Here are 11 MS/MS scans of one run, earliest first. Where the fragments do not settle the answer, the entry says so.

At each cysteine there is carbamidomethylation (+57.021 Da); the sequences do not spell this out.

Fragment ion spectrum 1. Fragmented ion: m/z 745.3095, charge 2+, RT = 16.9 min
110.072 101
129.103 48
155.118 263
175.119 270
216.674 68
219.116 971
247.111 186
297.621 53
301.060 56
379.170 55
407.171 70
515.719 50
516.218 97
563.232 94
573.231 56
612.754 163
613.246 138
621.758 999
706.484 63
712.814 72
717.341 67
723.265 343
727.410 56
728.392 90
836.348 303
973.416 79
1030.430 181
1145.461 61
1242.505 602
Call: M[Oxidation]VPDGHLCGCGNR via the M+1 peak [very high, 99%]
Calculated monoisotopic mass: 1487.6068 Da
Share of listed intensity explained: 84%
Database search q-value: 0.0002
Marked peaks: 110.072 is immonium H, 175.119 is y1, 219.116 is a2, 247.111 is b2, 515.719 is y9++, 516.218 is b5, 563.232 is y5, 573.231 is y10++, 612.754 is y11-H2O++, 613.246 is y11-NH3++, 621.758 is y11++, 712.814 is precursor-CH4SO++, 723.265 is y6, 836.348 is y7, 973.416 is y8, 1030.430 is y9, 1145.461 is y10, 1242.505 is y11

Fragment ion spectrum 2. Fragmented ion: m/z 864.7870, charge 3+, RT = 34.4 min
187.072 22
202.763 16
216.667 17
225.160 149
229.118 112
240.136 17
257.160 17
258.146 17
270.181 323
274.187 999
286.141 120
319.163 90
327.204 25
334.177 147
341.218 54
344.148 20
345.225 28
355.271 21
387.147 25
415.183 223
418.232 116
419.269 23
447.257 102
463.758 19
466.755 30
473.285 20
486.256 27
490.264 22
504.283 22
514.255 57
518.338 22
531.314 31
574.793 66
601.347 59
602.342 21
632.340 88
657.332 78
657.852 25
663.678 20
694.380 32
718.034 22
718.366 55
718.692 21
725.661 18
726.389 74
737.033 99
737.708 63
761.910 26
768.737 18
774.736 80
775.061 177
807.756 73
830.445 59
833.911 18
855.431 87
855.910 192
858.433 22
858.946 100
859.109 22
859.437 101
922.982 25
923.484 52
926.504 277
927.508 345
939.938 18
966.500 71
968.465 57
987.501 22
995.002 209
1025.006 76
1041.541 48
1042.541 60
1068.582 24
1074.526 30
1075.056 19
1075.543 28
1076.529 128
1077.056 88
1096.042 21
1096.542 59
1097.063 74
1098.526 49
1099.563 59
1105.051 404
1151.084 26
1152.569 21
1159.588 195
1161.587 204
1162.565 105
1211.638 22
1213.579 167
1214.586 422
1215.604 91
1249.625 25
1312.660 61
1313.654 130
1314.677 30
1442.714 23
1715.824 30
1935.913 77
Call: VAVIGYGSQGHAHALNLRDSGVDVR via the M+1 peak [very high, 99%]
Calculated monoisotopic mass: 2590.3364 Da
Share of listed intensity explained: 40%
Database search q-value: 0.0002
Marked peaks: 257.160 is y2-NH3, 270.181 is b3, 274.187 is y2, 334.177 is int(IGY), 341.218 is int(LNL), 632.340 is y6, 657.852 is y12++, 726.389 is y13++, 761.910 is y14++, 807.756 is y23+++, 830.445 is y15++, 858.433 is precursor-H2O+++, 858.946 is y16++, 922.982 is b18++, 923.484 is b18++ isotope, 966.500 is y18++, 995.002 is y19++, 1076.529 is y20++, 1096.042 is y21-H2O++, 1096.542 is y21-NH3++, 1105.051 is y21++, 1151.084 is b23-NH3++, 1152.569 is y22-H2O++, 1159.588 is b23++, 1161.587 is y22++

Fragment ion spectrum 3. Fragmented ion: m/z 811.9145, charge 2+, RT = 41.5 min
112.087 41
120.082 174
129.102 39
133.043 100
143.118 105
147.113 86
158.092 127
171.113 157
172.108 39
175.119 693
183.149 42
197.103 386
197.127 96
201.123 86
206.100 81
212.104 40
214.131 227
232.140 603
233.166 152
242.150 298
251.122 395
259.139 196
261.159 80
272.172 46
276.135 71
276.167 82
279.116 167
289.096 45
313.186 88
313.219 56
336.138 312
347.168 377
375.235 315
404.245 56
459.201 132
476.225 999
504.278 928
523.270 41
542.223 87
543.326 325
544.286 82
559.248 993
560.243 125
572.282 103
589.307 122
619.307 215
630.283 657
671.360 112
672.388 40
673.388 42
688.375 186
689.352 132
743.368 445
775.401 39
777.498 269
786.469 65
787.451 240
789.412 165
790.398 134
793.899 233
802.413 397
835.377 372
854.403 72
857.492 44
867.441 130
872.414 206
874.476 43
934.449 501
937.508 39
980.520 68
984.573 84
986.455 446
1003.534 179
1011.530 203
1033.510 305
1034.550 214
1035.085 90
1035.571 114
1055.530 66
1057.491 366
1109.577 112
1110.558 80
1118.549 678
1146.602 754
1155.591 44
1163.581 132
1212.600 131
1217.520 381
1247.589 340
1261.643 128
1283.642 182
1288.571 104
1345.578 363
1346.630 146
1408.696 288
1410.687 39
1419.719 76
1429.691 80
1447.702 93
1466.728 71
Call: GRFDLVVSEDEVTR via the M+1 peak [very high, 99%]
Calculated monoisotopic mass: 1620.8107 Da
Share of listed intensity explained: 46%
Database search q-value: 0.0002
Marked peaks: 112.087 is immonium R-NH3, 120.082 is immonium F, 158.092 is y1-NH3, 175.119 is y1, 197.103 is b2-NH3, 201.123 is int(VT), 214.131 is b2, 259.139 is y2-NH3, 276.167 is y2, 375.235 is y3, 459.201 is b4-NH3, 476.225 is b4, 504.278 is y4, 572.282 is b5-NH3, 589.307 is b5, 619.307 is y5, 671.360 is b6-NH3, 688.375 is b6, 787.451 is b7, 802.413 is precursor-H2O++, 835.377 is y7, 874.476 is b8, 934.449 is y8, 1003.534 is b9, 1033.510 is y9, 1118.549 is b10, 1146.602 is y10, 1247.589 is b11, 1261.643 is y11, 1408.696 is y12, 1419.719 is a13, 1429.691 is b13-H2O, 1447.702 is b13

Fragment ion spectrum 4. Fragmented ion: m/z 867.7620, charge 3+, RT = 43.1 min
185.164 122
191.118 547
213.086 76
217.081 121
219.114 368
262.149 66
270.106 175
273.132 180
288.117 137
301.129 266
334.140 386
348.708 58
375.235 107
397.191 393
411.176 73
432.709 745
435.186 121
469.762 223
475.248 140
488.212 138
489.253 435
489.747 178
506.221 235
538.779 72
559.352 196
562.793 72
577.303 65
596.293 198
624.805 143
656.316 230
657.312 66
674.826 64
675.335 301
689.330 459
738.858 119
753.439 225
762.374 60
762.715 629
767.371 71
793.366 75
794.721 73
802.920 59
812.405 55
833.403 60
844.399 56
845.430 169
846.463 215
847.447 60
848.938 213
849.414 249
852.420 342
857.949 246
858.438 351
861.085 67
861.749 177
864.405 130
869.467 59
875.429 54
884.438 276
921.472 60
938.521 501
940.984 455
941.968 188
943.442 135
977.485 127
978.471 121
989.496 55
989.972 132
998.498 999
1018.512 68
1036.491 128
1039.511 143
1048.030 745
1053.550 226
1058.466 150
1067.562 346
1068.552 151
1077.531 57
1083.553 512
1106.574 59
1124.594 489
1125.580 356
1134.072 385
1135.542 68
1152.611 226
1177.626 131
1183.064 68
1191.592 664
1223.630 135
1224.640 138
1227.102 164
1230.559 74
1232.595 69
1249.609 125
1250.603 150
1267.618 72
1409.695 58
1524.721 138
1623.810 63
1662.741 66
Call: FADTAVDLAGRTDDVDGQGHALLSR via the M+1 peak [very high, 99%]
Calculated monoisotopic mass: 2599.2627 Da
Share of listed intensity explained: 50%
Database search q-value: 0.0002
Marked peaks: 191.118 is a2, 217.081 is int(DT), 219.114 is b2, 262.149 is y2, 270.106 is int(ADT-H2O), 288.117 is int(ADT), 334.140 is b3, 348.708 is y6++, 375.235 is y3, 435.186 is b4, 469.762 is y9++, 488.212 is b5-H2O, 506.221 is b5, 559.352 is y5, 753.439 is y7, 794.721 is y23+++, 833.403 is b8, 848.938 is y16++, 861.749 is precursor-NH3+++, 875.429 is y17-H2O++, 884.438 is y17++, 921.472 is y9-NH3, 938.521 is y9, 940.984 is y18++, 943.442 is b10-H2O, 989.496 is y19-H2O++, 989.972 is y19-NH3++, 998.498 is y19++, 1039.511 is y20-NH3++, 1048.030 is y20++, 1053.550 is y10, 1083.553 is y21++, 1125.580 is y22-NH3++, 1134.072 is y22++, 1152.611 is y11, 1183.064 is y23-NH3++, 1191.592 is y23++, 1227.102 is y24++, 1249.609 is y12-H2O, 1250.603 is y12-NH3, 1267.618 is y12, 1662.741 is b16

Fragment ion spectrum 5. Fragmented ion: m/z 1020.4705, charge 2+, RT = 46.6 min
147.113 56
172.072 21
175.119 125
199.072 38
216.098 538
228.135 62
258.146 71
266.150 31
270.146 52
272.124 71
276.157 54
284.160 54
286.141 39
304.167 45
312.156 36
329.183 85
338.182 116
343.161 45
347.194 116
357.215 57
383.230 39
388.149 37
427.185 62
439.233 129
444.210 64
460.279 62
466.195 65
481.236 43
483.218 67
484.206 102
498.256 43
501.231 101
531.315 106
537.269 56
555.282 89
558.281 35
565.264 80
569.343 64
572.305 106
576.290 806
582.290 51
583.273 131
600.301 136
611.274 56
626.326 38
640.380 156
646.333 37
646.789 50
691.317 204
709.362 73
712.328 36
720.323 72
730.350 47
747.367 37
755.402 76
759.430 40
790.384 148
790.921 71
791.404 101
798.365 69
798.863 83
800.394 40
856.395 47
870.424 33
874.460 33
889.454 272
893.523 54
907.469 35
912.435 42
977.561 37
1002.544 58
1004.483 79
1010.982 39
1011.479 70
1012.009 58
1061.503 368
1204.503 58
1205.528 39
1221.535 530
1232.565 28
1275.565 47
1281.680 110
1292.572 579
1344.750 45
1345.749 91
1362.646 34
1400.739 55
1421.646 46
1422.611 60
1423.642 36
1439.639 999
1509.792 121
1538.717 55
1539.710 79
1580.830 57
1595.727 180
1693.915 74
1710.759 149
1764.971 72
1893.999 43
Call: TNLDGVFACGDVVDHTYR via the M+1 peak [very high, 99%]
Calculated monoisotopic mass: 2037.9214 Da
Share of listed intensity explained: 69%
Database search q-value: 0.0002
Marked peaks: 175.119 is y1, 199.072 is b2-NH3, 216.098 is b2, 228.135 is int(NL), 272.124 is int(DGV), 286.141 is int(LDG), 304.167 is int(GVF), 312.156 is b3-NH3, 329.183 is b3, 338.182 is y2, 343.161 is int(NLD), 427.185 is b4-NH3, 439.233 is y3, 444.210 is b4, 483.218 is b5-H2O, 484.206 is b5-NH3, 501.231 is b5, 558.281 is y4-H2O, 572.305 is a6, 576.290 is y4, 582.290 is b6-H2O, 583.273 is b6-NH3, 600.301 is b6, 611.274 is y10++, 646.789 is y11++, 691.317 is y5, 720.323 is y12++, 747.367 is b7, 790.384 is y6, 798.365 is y14++, 798.863 is y14++ isotope, 800.394 is b8-H2O, 889.454 is y7, 1004.483 is y8, 1061.503 is y9, 1204.503 is y10-NH3, 1221.535 is y10, 1292.572 is y11, 1422.611 is y12-NH3, 1439.639 is y12, 1538.717 is y13, 1539.710 is y13 isotope, 1595.727 is y14, 1710.759 is y15

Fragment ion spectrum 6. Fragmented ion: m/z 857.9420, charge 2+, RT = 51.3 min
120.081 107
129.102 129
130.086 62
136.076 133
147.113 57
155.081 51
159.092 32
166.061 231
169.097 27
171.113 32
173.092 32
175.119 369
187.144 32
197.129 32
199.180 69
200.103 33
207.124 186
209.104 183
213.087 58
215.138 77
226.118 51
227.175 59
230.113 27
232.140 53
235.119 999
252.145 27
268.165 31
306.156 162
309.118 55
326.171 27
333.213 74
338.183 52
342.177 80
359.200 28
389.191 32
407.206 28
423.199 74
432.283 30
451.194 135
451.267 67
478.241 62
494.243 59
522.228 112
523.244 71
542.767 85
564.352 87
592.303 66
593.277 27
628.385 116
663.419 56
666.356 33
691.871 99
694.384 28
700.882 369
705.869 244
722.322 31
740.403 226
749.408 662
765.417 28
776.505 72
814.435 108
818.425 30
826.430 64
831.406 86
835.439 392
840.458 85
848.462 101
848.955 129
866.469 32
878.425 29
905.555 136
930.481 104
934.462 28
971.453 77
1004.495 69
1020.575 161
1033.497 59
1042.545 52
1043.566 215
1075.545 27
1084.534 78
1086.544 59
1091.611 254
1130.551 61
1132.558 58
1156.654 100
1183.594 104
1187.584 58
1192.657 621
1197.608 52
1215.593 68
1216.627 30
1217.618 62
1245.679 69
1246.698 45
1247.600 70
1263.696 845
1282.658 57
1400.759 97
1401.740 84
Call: TDPHATADELVLLYR via the M+1 peak [very high, 99%]
Calculated monoisotopic mass: 1712.8733 Da
Share of listed intensity explained: 58%
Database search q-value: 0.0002
Marked peaks: 136.076 is immonium Y, 155.081 is int(AT-H2O), 173.092 is int(AT), 175.119 is y1, 199.180 is int(LL-CO), 207.124 is int(PH-CO), 209.104 is int(HA), 213.087 is int(DP), 227.175 is int(LL), 235.119 is int(PH), 306.156 is int(PHA), 338.183 is y2, 407.206 is int(PHAT), 423.199 is a4, 451.194 is b4, 451.267 is y3, 478.241 is int(PHATA), 522.228 is b5, 564.352 is y4, 663.419 is y5, 691.871 is y12-H2O++, 700.882 is y12++, 740.403 is y13-H2O++, 749.408 is y13++, 776.505 is y6, 905.555 is y7, 1020.575 is y8, 1091.611 is y9, 1192.657 is y10, 1245.679 is y11-H2O, 1263.696 is y11, 1400.759 is y12

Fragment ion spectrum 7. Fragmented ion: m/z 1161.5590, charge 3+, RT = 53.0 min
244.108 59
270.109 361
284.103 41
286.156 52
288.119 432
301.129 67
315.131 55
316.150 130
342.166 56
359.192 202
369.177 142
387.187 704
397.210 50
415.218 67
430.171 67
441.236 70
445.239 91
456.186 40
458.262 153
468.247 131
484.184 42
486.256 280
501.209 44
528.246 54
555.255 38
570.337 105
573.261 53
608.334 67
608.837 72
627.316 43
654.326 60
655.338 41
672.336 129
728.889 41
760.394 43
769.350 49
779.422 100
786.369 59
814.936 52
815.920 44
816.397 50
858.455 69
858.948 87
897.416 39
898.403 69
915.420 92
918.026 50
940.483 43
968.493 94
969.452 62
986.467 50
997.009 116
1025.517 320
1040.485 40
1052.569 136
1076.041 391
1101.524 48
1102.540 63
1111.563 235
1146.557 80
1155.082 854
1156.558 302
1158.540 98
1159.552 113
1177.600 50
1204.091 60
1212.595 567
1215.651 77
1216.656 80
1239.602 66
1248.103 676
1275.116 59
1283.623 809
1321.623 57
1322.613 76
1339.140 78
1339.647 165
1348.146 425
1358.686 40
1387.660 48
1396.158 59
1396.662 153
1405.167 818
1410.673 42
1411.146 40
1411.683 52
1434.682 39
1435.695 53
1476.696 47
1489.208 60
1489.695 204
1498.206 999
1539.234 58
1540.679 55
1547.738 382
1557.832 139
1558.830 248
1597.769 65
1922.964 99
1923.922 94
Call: ASEVVWNEAADSATGGGYSATFTRPAWQPAAVGR via the M+2 peak [very high, 99%]
Calculated monoisotopic mass: 3479.6494 Da
Share of listed intensity explained: 81%
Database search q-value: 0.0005
Marked peaks: 270.109 is b3-H2O, 286.156 is int(VW), 288.119 is b3, 301.129 is int(WN), 315.131 is int(NEA), 316.150 is int(SEV), 359.192 is a4, 369.177 is b4-H2O, 387.187 is b4, 415.218 is int(SEVV), 430.171 is int(WNE), 458.262 is a5, 468.247 is b5-H2O, 486.256 is b5, 501.209 is int(WNEA), 570.337 is y6, 654.326 is b6-H2O, 672.336 is b6, 728.889 is y13++, 769.350 is b7-NH3, 779.422 is y14++, 786.369 is b7, 814.936 is y15++, 858.455 is y16++, 897.416 is b8-H2O, 898.403 is b8-NH3, 915.420 is b8, 968.493 is y18++, 986.467 is b9, 997.009 is y19++, 1025.517 is y20++, 1052.569 is y10, 1076.041 is y21++, 1102.540 is y22-H2O++, 1111.563 is y22++, 1146.557 is y23-NH3++, 1155.082 is y23++, 1204.091 is y24-NH3++, 1212.595 is y24++, 1239.602 is y25-NH3++, 1248.103 is y25++, 1275.116 is y26-NH3++, 1283.623 is y26++, 1339.140 is y27-H2O++, 1339.647 is y27-NH3++, 1348.146 is y27++, 1396.158 is y28-H2O++, 1396.662 is y28-NH3++, 1405.167 is y28++, 1489.208 is y29-H2O++, 1489.695 is y29-NH3++, 1498.206 is y29++, 1539.234 is y30-NH3++, 1547.738 is y30++, 1557.832 is y14, 1558.830 is y14 isotope

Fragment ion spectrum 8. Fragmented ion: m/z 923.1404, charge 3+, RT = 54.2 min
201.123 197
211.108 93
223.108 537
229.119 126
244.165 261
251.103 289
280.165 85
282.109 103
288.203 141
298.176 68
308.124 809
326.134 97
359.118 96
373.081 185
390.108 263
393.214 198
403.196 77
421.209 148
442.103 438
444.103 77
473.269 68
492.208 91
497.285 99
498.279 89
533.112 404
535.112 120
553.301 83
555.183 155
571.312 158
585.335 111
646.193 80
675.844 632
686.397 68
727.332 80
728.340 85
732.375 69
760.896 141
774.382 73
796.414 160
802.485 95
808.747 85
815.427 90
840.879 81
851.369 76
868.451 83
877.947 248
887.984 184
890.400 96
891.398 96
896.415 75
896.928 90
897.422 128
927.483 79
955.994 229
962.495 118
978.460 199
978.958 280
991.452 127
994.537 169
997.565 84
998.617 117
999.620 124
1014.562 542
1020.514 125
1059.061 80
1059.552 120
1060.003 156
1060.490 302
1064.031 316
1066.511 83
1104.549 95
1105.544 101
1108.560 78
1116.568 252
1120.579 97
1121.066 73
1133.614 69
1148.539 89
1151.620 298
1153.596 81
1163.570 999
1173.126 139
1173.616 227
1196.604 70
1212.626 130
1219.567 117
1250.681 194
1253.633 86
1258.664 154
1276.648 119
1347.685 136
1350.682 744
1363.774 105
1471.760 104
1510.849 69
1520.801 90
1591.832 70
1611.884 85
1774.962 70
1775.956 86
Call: SYGLLDENVYTFIVHPDANKTQIK via the M+2 peak [moderate, 80%] or SYGLLDEN[Deamidated]VYTFIVHPDANKTQIK via the M+1 peak [very low, 15%]
Marked peaks (top candidate): 223.108 is a2, 251.103 is b2, 308.124 is b3, 359.118 is int(DEN), 393.214 is a4, 403.196 is b4-H2O, 421.209 is b4, 497.285 is int(FIVH), 802.485 is y7, 887.984 is y15++, 994.537 is y17++, 1014.562 is y9, 1059.061 is y18++, 1066.511 is b19-NH3++, 1116.568 is y19++, 1133.614 is y10-H2O, 1151.620 is y10, 1173.126 is y20++, 1250.681 is y11, 1253.633 is b22++, 1363.774 is y12, 1510.849 is y13, 1611.884 is y14, 1774.962 is y15, 1775.956 is y15 isotope

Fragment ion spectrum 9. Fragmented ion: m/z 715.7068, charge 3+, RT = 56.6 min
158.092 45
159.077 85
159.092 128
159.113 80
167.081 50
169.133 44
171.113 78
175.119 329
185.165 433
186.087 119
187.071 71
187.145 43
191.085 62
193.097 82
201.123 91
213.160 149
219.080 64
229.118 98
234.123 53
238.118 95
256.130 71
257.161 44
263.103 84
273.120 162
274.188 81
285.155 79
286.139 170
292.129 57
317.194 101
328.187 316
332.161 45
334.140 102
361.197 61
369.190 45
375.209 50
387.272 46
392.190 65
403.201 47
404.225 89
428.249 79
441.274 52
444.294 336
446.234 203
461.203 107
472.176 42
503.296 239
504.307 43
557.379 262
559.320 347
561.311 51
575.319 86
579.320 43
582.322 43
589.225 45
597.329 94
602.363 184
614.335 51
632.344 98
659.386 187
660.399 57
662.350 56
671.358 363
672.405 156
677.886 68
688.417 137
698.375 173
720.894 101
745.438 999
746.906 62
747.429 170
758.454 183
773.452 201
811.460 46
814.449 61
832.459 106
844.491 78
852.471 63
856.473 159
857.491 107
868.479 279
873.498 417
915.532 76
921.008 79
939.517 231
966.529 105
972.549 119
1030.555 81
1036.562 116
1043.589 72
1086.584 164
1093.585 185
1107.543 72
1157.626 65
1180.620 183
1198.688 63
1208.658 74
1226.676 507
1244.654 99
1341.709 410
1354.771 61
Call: GLKFDAISMSGYQGMLGLVR via the M+2 peak [very high, 99%]
Calculated monoisotopic mass: 2142.0966 Da
Share of listed intensity explained: 22%
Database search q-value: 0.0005
Marked peaks: 158.092 is y1-NH3, 171.113 is b2, 175.119 is y1, 257.161 is y2-NH3, 274.188 is y2, 334.140 is int(FDA), 387.272 is y3, 403.201 is int(AISM), 444.294 is y4, 557.379 is y5, 614.335 is b6-H2O, 632.344 is b6, 688.417 is y6, 814.449 is b8-H2O, 832.459 is b8, 856.473 is y8-NH3, 873.498 is y8, 1036.562 is y9, 1093.585 is y10, 1107.543 is b11, 1180.620 is y11

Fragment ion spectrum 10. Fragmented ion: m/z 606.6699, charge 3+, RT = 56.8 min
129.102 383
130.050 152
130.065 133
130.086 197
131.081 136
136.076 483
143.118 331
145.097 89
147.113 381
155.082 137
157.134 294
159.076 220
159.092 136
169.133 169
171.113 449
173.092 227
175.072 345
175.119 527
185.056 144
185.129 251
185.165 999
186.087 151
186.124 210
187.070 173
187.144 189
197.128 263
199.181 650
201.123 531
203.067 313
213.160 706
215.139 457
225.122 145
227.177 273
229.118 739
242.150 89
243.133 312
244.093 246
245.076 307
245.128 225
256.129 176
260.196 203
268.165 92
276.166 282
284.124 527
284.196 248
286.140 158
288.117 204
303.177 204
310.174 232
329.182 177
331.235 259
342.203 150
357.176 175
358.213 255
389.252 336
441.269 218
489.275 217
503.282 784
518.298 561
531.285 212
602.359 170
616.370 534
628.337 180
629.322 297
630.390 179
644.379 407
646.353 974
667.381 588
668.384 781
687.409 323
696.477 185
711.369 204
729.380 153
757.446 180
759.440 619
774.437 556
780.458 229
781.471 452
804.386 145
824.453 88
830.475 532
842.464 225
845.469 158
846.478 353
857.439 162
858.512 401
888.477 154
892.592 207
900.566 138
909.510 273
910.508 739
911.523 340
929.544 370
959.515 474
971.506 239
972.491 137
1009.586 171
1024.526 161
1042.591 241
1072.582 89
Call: LVVELTADEASALGDALK via the M+3 peak [very high, 99%]
Calculated monoisotopic mass: 1813.9673 Da
Share of listed intensity explained: 20%
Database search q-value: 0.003
Marked peaks: 129.102 is y1-H2O, 130.086 is y1-NH3, 147.113 is y1, 185.165 is a2, 213.160 is b2, 260.196 is y2, 331.235 is y3, 441.269 is b4, 503.282 is y5, 616.370 is y6, 687.409 is y7, 774.437 is y8, 845.469 is y9, 846.478 is y9 isotope

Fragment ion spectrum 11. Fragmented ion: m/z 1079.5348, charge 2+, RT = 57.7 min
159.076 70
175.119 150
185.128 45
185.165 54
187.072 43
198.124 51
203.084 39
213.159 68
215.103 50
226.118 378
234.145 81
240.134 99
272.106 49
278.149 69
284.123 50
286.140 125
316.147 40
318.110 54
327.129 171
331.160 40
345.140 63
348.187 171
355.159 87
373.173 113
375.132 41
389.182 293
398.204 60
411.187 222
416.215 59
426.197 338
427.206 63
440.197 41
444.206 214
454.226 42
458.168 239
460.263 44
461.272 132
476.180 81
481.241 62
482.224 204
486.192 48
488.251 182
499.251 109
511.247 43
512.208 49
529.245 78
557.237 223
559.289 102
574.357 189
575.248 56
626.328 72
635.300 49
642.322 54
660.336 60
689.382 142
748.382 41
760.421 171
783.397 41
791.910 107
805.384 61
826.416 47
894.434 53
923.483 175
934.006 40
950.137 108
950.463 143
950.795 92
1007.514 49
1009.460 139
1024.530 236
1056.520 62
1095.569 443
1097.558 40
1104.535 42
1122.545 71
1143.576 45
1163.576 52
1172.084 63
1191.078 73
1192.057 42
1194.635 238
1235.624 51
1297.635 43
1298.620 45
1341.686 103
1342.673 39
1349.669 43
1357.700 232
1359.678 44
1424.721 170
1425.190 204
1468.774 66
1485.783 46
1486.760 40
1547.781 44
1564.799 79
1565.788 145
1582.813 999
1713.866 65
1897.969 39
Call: GTVDAMPQYVATYADLLNSK via the M+1 peak [very high, 99%]
Calculated monoisotopic mass: 2156.0460 Da
Share of listed intensity explained: 60%
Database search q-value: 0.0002
Marked peaks: 159.076 is b2, 187.072 is int(DA), 198.124 is int(PQ-CO), 203.084 is int(AM), 215.103 is int(VD), 226.118 is int(PQ), 234.145 is y2, 240.134 is b3-H2O, 286.140 is int(VDA), 318.110 is int(DAM), 331.160 is y3-NH3, 348.187 is y3, 355.159 is b4-H2O, 373.173 is b4, 389.182 is int(PQY), 416.215 is a5, 426.197 is b5-H2O, 444.206 is b5, 461.272 is y4, 488.251 is int(PQYV), 557.237 is b6-H2O, 559.289 is int(PQYVA), 574.357 is y5, 575.248 is b6, 660.336 is int(PQYVAT), 689.382 is y6, 760.421 is y7, 783.397 is y14-NH3++, 791.910 is y14++, 923.483 is y8, 950.463 is y17++, 1007.514 is y9-NH3, 1024.530 is y9, 1095.569 is y10, 1194.635 is y11, 1357.700 is y12, 1564.799 is y14-H2O, 1565.788 is y14-NH3, 1582.813 is y14, 1713.866 is y15

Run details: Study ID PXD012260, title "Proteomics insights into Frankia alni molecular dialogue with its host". The material is from Frankia alni ACN14a. Proteomic profiling of the nitrogen-fixing actinobacterium Frankia alni ACN14a to define proteins involved in its molecular dialogue with its actinorhizal plant host. Experimental condition: strain: ACN14a. The peptides come from proteins digested with trypsin. The mass spectrometer was Q Exactive.